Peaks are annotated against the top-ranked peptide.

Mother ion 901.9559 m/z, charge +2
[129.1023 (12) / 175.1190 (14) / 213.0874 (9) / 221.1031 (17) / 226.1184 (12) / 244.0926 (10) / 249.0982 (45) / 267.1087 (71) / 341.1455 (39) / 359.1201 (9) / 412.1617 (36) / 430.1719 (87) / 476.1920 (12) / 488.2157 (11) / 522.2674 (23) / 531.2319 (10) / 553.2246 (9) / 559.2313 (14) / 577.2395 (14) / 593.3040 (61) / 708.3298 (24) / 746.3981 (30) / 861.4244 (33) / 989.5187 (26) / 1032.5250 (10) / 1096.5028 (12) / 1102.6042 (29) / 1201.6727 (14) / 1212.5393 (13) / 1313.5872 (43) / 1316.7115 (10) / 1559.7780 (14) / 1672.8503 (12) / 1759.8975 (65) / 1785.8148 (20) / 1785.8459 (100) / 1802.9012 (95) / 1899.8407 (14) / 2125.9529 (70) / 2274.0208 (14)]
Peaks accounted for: {"y1": 175.1190, "b2-H2O": 226.1184, "b3-NH3": 341.1455, "y6": 746.3981, "y7": 861.4244, "y8": 989.5187, "y9": 1102.6042, "y10": 1201.6727, "y13": 1559.7780, "prec": 1802.9012}
Top hit: [Carbamyl]-SINEDVLKDGQILC[Carbamidomethyl]R
P(correct): 80%
Observed mass: 1801.897 Da

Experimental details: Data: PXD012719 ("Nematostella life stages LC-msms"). The biological source of the sample is Nematostella vectensis. Proteins were digested with trypsin. Mass spectrometer: Q Exactive. Multiply charged fragments may be listed at their singly charged m/z, since the data were charge-deconvoluted.